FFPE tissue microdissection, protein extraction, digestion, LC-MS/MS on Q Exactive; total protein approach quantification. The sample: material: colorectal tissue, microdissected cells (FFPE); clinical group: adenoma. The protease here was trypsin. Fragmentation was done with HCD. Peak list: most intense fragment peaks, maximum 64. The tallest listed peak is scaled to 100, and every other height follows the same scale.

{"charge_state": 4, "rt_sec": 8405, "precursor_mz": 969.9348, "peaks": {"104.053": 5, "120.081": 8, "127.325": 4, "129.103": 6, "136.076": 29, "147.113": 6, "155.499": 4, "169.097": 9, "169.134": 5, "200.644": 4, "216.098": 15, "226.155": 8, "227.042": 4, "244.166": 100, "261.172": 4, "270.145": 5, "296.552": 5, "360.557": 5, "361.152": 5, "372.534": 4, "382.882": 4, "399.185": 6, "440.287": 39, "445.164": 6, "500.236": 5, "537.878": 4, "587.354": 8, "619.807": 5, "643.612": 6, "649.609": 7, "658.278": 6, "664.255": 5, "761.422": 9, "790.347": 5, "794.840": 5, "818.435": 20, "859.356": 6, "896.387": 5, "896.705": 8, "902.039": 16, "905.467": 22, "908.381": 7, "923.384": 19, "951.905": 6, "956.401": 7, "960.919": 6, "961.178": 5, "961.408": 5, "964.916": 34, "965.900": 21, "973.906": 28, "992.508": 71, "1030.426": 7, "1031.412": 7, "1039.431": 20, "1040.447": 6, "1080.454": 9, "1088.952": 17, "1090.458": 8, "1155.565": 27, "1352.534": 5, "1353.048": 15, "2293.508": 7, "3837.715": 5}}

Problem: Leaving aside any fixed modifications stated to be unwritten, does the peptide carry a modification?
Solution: Modified: yes (carbamidomethylation on C15).

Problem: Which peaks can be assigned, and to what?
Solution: 104.053 M immonium, 120.081 F immonium, 129.103 y1-H2O, 136.076 Y immonium, 147.113 y1, 169.097 b2, 216.098 int. NT, 226.155 y2-H2O, 244.166 y2, 270.145 b3, 361.152 int. SLC(+57.02), 399.185 b4, 440.287 y4, 445.164 int. NSEN, 500.236 b5, 587.354 y5, 619.807 y12-H2O++, 658.278 b13++, 761.422 y7, 794.840 b15++, 818.435 y8, 859.356 b16++, 905.467 y9, 923.384 b17++, 964.916 b18-H2O++, 973.906 b18++, 992.508 y10, 1030.426 b19-H2O++, 1039.431 b19++, 1080.454 b20-NH3++, 1088.952 b20++, 1155.565 y11, 1353.048 b25-NH3++

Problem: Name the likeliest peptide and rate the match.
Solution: PATETSMNTASHSLC(+57.02)EQTMVNSENTYSSGSSFPVPK - 99%

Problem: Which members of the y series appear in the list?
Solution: y1, y2, y4, y5, y7, y8, y9, y10 and y11.